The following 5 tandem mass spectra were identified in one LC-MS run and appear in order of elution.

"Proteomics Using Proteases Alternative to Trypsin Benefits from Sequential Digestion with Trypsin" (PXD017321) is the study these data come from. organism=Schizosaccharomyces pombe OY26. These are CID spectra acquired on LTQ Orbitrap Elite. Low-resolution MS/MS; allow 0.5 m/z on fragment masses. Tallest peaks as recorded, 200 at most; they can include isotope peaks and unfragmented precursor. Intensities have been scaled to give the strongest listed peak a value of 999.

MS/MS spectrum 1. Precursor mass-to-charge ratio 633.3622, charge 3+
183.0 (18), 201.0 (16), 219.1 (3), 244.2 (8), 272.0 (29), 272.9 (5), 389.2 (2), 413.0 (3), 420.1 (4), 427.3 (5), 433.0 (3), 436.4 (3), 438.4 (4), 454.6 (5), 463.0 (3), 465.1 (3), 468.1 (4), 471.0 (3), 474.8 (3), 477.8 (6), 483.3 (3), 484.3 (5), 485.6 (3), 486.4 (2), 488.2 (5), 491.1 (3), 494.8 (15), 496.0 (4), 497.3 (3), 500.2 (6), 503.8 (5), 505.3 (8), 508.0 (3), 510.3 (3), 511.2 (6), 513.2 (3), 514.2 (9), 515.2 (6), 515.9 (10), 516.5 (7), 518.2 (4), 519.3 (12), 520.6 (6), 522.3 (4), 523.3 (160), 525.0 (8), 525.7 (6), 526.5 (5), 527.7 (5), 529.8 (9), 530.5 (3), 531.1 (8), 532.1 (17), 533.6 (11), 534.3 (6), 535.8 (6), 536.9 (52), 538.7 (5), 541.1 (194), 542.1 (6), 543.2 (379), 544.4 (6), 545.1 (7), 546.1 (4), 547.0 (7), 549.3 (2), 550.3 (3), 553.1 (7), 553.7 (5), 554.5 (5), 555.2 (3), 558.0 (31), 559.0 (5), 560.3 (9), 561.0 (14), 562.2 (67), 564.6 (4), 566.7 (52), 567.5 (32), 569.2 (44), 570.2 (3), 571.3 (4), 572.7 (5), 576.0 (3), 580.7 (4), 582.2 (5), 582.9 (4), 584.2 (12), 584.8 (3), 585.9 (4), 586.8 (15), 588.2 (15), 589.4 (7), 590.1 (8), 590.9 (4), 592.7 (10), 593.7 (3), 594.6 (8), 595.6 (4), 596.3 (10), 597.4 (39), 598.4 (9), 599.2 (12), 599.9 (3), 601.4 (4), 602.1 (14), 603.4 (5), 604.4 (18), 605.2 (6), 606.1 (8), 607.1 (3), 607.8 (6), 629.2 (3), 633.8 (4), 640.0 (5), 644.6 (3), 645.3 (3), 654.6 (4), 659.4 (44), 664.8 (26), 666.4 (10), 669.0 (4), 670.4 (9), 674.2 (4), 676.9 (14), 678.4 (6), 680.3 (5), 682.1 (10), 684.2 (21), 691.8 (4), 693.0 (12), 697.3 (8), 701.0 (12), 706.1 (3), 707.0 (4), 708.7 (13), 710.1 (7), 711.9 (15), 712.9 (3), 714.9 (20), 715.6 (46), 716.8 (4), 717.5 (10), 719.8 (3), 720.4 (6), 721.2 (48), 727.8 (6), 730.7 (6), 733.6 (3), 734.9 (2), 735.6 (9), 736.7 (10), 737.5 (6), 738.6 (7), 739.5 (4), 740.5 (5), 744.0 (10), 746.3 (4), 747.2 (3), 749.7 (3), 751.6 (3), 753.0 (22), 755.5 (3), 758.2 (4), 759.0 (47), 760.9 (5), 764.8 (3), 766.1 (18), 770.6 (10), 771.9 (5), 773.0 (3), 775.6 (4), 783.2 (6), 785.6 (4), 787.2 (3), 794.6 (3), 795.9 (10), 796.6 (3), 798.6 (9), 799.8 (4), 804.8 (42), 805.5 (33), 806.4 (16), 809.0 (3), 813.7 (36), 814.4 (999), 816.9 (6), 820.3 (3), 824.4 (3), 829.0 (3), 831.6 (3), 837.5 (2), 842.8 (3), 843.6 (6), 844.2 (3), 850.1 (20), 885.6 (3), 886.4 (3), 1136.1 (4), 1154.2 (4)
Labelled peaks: y14^2 (664.8), y15^2 (714.9), y17^2 (814.4), y17^3 (543.2), y18^3 (566.7), b3 (272.0), b8-H2O (721.2)
Proposed peptide: [Acetyl]-SAAPTTAPVAAVSKKGKKSG
Probability: 90%
Modified residues: acetylation on the N-terminus; Precursor error: +0.8 ppm; Bonds covered: 4 of 19; Protein match: Large ribosomal subunit protein eL30B (rpl3002, Q9UTP0); Taxon: Schizosaccharomyces pombe; Precursor neutral mass: 1897.065 Da

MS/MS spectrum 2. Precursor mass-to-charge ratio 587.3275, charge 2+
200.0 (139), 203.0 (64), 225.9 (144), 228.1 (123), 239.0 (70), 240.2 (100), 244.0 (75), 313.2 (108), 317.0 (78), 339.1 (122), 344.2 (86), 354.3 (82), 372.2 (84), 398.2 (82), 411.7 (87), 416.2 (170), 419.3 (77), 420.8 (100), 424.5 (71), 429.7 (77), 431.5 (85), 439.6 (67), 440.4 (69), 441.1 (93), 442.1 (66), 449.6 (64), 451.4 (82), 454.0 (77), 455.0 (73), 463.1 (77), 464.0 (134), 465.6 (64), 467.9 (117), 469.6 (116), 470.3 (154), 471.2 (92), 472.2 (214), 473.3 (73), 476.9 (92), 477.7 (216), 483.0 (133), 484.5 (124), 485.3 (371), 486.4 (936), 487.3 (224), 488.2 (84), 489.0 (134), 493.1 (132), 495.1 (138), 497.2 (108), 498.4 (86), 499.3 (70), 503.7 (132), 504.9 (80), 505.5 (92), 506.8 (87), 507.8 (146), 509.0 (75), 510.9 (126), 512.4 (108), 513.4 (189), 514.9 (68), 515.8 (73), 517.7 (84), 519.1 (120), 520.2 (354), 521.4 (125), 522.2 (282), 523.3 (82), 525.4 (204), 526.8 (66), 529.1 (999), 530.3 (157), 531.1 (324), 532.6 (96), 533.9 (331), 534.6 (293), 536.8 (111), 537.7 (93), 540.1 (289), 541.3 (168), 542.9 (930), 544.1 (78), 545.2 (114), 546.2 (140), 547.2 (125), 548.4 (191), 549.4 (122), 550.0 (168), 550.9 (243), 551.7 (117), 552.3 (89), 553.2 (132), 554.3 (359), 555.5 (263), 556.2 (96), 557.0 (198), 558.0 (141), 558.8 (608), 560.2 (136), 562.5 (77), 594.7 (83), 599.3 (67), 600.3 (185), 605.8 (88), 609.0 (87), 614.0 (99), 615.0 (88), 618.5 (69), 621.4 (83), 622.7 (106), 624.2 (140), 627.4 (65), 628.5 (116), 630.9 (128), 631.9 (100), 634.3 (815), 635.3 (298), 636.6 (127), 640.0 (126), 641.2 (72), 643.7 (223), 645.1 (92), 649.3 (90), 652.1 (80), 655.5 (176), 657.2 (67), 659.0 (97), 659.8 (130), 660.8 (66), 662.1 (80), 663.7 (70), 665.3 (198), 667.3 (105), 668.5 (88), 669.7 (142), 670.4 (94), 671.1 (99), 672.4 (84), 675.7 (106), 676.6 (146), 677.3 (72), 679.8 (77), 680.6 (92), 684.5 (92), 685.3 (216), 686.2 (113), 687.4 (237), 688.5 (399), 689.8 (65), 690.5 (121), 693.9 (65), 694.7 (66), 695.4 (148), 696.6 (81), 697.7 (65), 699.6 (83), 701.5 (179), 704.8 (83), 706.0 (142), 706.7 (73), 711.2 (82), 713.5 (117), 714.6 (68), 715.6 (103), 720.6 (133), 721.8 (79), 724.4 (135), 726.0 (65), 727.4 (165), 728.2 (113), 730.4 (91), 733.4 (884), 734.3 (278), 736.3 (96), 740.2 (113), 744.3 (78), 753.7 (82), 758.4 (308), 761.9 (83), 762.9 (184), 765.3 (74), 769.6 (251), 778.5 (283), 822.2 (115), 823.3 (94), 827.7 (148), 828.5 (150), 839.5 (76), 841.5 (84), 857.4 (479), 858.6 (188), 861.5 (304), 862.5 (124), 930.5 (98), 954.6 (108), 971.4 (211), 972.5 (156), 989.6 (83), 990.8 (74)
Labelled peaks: y2 (203.0), y4 (416.2), y9 (930.5), b2 (244.0), b3 (372.2), b5 (600.3), b7 (758.4), b8 (857.4), b9 (971.4), b9^2 (486.4), b10^2 (542.9), b8-H2O (839.5), a3 (344.2), y7 or b6 (687.4), b8+i (858.6), b9+i (972.5)
Proposed peptide: DKKDISAVNLA
Probability: 99%
Modified residues: none; Precursor error: +0.3 ppm; Bonds covered: 7 of 10; Protein match: Coronin-like protein crn1 (crn1, O13923); Taxon: Schizosaccharomyces pombe; Precursor neutral mass: 1172.640 Da

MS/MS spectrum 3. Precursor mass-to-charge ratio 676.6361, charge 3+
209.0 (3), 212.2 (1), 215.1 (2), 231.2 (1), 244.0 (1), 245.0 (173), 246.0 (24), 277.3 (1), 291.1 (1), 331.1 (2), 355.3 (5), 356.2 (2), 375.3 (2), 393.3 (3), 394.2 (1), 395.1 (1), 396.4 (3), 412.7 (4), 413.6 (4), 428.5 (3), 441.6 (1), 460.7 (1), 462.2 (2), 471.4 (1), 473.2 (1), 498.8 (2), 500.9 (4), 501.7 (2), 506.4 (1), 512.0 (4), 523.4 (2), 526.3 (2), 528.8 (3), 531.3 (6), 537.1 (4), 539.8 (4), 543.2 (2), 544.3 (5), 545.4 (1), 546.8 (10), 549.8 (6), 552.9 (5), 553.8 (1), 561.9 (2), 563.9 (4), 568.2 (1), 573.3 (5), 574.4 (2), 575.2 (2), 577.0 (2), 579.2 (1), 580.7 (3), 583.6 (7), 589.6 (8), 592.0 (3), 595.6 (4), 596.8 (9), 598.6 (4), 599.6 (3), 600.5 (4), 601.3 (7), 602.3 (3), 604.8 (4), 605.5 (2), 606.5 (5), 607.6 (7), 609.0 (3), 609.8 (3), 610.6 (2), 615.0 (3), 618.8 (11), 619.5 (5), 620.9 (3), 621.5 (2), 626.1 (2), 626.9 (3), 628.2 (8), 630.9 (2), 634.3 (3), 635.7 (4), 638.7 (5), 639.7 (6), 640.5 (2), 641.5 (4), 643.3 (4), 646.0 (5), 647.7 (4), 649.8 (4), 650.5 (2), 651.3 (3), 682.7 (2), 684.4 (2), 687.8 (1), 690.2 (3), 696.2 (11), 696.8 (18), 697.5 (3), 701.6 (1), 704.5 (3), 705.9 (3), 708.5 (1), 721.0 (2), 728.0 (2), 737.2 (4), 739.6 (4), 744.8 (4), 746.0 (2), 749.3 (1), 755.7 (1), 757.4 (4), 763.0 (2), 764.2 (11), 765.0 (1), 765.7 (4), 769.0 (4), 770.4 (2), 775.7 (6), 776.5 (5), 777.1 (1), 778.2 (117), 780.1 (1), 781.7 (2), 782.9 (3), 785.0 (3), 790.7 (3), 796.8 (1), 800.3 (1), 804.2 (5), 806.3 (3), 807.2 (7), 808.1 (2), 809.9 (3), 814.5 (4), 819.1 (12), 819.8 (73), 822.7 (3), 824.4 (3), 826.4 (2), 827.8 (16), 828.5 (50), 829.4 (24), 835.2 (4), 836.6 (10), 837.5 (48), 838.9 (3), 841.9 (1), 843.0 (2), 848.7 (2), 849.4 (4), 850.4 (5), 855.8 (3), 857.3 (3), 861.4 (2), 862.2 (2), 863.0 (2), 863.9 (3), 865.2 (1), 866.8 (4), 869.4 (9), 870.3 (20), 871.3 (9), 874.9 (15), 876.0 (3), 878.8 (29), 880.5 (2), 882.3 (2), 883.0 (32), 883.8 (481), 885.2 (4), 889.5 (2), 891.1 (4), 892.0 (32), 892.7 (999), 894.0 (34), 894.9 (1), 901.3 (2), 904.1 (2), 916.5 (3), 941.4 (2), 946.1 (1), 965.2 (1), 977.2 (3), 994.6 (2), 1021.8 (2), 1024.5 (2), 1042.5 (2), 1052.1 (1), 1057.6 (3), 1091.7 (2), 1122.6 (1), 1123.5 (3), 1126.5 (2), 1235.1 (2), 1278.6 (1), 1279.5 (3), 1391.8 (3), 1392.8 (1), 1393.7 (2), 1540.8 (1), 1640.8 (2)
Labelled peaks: y2 (245.0), y15^2 (878.8), b14^2 (778.2), b15^2 (828.5), b16^2 (892.7), b16-H2O^2 or b16-NH3^2 (883.8)
Proposed peptide: DGVDNSHVSHTELYTQPE
Probability: 90%
Modified residues: none; Precursor error: -0.2 ppm; Bonds covered: 4 of 17; Protein match: Fructose-bisphosphate aldolase (fba1, P36580); Taxon: Schizosaccharomyces pombe; Precursor neutral mass: 2026.886 Da

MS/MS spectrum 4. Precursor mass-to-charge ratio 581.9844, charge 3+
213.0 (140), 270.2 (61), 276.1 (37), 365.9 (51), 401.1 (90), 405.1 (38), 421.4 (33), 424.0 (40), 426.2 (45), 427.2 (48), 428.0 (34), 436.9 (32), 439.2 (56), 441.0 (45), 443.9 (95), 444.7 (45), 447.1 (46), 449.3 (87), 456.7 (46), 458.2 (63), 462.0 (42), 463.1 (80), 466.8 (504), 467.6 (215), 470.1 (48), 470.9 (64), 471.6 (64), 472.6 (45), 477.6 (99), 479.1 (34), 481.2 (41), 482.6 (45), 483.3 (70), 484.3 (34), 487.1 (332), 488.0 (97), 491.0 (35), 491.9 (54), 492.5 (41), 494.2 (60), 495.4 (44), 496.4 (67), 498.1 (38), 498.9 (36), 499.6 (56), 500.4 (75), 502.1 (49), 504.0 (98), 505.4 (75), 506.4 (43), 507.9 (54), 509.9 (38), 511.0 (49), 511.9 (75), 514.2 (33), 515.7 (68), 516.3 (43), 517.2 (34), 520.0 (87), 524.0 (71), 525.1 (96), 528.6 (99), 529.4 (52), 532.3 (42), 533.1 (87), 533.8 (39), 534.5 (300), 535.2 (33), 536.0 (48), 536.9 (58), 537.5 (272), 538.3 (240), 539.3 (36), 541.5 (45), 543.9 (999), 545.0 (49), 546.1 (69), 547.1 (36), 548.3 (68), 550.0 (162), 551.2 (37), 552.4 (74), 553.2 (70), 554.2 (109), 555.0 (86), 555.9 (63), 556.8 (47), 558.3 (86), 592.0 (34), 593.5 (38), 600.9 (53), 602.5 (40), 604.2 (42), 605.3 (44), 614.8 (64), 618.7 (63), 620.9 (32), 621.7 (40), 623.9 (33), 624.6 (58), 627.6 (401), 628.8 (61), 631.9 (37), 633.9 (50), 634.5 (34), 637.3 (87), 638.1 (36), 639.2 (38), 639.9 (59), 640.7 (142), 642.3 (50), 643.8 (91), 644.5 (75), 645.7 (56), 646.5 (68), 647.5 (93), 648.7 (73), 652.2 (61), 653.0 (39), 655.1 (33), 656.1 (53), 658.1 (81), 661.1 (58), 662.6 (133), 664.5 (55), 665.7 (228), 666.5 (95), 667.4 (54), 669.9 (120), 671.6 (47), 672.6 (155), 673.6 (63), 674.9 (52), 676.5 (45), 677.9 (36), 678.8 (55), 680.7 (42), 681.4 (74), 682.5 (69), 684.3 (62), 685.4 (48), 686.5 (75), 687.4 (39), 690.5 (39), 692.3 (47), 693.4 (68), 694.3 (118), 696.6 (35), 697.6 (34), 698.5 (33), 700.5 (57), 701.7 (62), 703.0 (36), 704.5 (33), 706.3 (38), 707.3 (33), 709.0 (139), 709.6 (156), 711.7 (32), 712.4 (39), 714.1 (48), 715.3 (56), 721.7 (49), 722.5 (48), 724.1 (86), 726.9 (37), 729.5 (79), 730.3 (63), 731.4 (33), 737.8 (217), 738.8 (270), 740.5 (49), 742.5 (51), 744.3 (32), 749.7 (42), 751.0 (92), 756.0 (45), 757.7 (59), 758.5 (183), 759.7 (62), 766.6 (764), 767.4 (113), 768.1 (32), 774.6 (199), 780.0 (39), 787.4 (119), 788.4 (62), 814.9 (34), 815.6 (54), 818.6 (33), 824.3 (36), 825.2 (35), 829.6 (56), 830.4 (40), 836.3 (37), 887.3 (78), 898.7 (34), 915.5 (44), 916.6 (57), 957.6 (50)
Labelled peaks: y2 (213.0), y7 (787.4), y12^2 (658.1), b5 (558.3), b7 (758.5), b13^2 (737.8), b14^2 (766.6), y7+i (788.4)
Proposed peptide: DARSKSIAQFKELGPP
Probability: 99%
Modified residues: none; Precursor error: -0.1 ppm; Bonds covered: 6 of 15; Protein match: Uncharacterized protein C31F10.16 (SPBC31F10.16, P87317); Taxon: Schizosaccharomyces pombe; Precursor neutral mass: 1742.931 Da

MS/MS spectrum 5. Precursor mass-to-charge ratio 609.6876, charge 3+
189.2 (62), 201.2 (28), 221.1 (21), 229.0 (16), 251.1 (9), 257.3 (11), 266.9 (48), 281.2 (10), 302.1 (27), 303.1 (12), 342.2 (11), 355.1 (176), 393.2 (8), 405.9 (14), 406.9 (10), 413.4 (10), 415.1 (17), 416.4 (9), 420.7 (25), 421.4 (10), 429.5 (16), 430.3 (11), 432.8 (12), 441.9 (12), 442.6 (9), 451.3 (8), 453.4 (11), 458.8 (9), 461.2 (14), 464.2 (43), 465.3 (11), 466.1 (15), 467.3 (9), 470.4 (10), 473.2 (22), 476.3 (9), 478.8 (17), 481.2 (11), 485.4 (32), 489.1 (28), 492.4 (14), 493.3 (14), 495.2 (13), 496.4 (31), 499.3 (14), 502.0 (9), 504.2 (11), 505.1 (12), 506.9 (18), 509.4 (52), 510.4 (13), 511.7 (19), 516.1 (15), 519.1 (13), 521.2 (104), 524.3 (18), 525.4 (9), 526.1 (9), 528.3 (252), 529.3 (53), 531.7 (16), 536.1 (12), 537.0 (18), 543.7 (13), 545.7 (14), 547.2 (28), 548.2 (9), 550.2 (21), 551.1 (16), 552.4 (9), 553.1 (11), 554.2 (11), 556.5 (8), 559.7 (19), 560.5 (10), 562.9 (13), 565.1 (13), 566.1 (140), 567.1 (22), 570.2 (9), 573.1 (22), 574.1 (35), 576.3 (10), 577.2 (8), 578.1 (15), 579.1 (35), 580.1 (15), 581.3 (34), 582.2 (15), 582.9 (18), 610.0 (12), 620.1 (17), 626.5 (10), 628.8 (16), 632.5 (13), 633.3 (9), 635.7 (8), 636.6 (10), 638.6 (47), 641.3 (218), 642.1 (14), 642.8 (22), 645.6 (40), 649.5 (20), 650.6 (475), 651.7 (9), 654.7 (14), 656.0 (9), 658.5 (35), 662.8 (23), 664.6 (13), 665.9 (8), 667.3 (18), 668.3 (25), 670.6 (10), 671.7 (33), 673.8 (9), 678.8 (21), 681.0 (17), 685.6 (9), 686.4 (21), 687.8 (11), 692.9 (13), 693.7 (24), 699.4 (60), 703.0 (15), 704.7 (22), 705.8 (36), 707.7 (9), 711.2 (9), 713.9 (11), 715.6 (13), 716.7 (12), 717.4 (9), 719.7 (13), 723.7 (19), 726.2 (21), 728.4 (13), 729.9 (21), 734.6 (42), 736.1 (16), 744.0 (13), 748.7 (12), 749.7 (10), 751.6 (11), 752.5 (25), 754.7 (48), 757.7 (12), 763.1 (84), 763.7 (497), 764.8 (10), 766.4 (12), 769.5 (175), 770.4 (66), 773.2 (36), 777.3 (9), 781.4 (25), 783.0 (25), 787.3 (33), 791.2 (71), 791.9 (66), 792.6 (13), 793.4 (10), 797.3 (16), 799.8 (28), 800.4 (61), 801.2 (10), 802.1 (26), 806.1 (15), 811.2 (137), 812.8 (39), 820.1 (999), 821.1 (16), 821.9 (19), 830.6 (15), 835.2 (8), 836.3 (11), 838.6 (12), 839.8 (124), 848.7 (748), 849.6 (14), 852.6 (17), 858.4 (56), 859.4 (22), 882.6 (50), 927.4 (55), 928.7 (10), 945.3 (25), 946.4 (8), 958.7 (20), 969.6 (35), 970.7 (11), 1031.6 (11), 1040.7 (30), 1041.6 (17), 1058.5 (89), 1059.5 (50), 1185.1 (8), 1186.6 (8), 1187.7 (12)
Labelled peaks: y2 (189.2), y3 (302.1), y5 (528.3), y6 (641.3), y7 (769.5), y8 (882.6), y9 (969.6), y9^2 (485.4), y10 (1040.7), b6 (686.4), b7 (787.3), b8 (858.4), b10 (1058.5), b12^2 (650.6), b14^2 (763.7), b15^2 (820.1), b16^2 (848.7), b16^3 (566.1), b6-H2O (668.3), b15-H2O^2 (811.2), a2 (201.2), b16-H2O^2 or b16-NH3^2 (839.8), y6+i (642.1), b8+i (859.4), y9+i (970.7), y10+i (1041.6), b10+i (1059.5)
Proposed peptide: DILKSETASLKIPELGL
Probability: 99%
Modified residues: none; Precursor error: +0.5 ppm; Bonds covered: 10 of 16; Protein match: Zinc finger chaperone zpr1 (zpr1, O13724); Taxon: Schizosaccharomyces pombe; Precursor neutral mass: 1826.041 Da